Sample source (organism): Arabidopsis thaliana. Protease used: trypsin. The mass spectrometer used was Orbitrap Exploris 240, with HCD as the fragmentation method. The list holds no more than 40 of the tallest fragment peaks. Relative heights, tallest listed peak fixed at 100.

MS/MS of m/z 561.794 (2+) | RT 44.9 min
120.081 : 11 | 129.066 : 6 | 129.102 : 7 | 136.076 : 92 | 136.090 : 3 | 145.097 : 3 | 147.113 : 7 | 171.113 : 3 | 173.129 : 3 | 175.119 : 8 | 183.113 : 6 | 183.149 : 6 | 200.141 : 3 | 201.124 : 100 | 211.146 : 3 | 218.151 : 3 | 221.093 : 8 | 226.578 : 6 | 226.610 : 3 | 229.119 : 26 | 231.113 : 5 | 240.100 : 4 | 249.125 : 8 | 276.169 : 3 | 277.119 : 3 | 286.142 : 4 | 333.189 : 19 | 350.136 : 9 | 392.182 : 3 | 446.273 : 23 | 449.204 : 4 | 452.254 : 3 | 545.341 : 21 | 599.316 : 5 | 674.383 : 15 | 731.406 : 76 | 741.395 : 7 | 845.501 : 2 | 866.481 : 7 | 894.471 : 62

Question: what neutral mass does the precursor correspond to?
1121.573 Da, obtained as 2 × (m/z − 1.00728).

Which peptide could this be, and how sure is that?
N(deam)LYGEVIGTR (98%)

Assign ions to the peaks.
mz,ion
136.076,immonium Y
171.113,int. IG
175.119,y1
201.124,a2
221.093,int. YG
229.119,b2
276.169,y2
286.142,int. GEV
333.189,y3
350.136,int. YGE
392.182,b3
446.273,y4
449.204,b4
545.341,y5
674.383,y6
731.406,y7
894.471,y8